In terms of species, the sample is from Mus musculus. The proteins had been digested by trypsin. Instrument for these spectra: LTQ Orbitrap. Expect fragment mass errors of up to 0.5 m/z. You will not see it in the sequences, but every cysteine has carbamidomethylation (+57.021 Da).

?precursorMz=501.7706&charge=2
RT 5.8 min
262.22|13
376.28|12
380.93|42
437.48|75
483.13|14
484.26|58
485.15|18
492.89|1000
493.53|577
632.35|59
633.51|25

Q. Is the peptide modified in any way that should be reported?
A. Negative.

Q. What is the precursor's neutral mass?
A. 1001.527 Da, found by subtracting 1.00728 from the m/z and multiplying the difference by 2.

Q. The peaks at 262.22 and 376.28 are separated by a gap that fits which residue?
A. Observed 114.06, residue mass 114.04, matched to asparagine (N).

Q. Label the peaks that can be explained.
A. 262.22 is y2 +SR | 376.28 is y3 +N | 632.35 is y5 +QQ | 380.93 is y6++ +K | 437.48 is y7++ +L | 492.89 is p-H2O++ | 633.51 is y5 M+1

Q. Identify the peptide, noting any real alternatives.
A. ELKQQNSR
How sure: confident

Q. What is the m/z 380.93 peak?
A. m/z 380.93 is identified as y6++, representing the last 6 residues (KQQNSR), charge 2+.

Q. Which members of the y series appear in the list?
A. y2, y3, y5, y6 and y7.

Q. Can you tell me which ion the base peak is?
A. The peak at m/z 492.89 belongs to p-H2O++, i.e. the whole peptide after loss of water.

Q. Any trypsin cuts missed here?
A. The missed-cleavage count is 1, with no cut after K3.